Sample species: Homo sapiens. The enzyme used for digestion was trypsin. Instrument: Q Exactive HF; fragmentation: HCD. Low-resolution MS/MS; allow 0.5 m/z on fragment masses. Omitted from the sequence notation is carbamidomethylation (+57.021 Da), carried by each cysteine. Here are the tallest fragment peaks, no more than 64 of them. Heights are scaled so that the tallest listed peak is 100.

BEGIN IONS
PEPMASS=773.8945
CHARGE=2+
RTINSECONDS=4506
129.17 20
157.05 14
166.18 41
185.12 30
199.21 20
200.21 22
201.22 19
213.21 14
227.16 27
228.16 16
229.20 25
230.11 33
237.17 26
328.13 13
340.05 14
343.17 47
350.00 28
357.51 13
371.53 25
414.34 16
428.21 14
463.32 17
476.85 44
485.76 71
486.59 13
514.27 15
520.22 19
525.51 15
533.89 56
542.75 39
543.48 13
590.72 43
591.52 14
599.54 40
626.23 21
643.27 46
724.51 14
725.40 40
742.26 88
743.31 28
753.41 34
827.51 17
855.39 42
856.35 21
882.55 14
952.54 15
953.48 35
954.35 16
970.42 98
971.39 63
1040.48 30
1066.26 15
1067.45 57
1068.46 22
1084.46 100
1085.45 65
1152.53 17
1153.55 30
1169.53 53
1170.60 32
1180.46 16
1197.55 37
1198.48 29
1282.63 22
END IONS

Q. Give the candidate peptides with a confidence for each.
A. QNRDEVLDNLLAF
Reliability: confident

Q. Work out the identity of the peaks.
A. [(166.18, "y1"), (237.17, "y2"), (463.32, "y4"), (514.27, "b4"), (643.27, "b5"), (742.26, "b6"), (855.39, "b7"), (428.21, "b7^2"), (970.42, "b8"), (485.76, "b8^2"), (1084.46, "b9"), (542.75, "b9^2"), (1197.55, "b10"), (626.23, "b5-NH3"), (1067.45, "b9-NH3"), (1180.46, "b10-NH3"), (1282.63, "a11"), (743.31, "b6 isotope"), (856.35, "b7 isotope"), (971.39, "b8 isotope"), (1068.46, "b9-NH3 isotope"), (1085.45, "b9 isotope"), (1198.48, "b10 isotope")]

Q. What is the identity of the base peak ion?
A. At m/z 1084.46 the ion is b9, which denotes the first 9 residues (QNRDEVLDN), charge 1+.